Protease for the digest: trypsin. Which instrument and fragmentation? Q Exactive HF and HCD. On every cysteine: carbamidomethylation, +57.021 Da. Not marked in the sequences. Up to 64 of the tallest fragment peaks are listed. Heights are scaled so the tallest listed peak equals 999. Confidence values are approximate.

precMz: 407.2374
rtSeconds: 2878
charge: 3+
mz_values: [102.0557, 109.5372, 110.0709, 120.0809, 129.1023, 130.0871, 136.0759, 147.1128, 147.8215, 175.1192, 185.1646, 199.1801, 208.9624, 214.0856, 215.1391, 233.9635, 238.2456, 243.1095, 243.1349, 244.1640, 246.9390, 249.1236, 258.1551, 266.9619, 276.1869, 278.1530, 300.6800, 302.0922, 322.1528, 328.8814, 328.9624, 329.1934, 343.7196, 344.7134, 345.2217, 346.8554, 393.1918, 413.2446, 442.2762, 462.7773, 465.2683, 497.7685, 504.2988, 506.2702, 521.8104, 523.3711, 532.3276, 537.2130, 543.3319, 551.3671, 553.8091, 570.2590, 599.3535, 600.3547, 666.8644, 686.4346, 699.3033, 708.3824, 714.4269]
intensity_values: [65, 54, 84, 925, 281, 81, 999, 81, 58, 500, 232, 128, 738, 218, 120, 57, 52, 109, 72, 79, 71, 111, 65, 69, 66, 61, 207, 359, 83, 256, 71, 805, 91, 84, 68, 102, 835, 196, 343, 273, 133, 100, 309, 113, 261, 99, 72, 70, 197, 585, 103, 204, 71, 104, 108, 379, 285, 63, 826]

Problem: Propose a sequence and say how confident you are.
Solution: LIRPAYIAM[Oxidation]R
Conf.: near certain, 99%
Could also be: none

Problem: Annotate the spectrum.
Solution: 136.0759 (Imm-Y) | 393.1918 (y3) | 714.4269 (b6) | 329.1934 (y3-CH4SO) | 551.3671 (b5) | 175.1192 (y1) | 686.4346 (a6) | 442.2762 (y4-CH4SO) | 521.8104 (y9-CH4SO++) | 199.1801 (a2) | 506.2702 (y4) | 553.8091 (y9++) | 523.3711 (a5) | 322.1528 (y2) | 276.1869 (b5++) | 258.1551 (y2-CH4SO)

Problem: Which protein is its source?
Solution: Aspartyl protease family protein 2 (APF2, Q9LNJ3), residues 373 to 382 (not unique: other genes encoding it, 5).

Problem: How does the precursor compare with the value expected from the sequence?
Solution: theoretical_mz=407.2375; error=-0.3 ppm.

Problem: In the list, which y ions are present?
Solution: y1, y2, y3, y4 and y9.

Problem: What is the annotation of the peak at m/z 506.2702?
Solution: m/z 506.2702 represents y4, namely the last 4 residues (IAMR), charge 1+.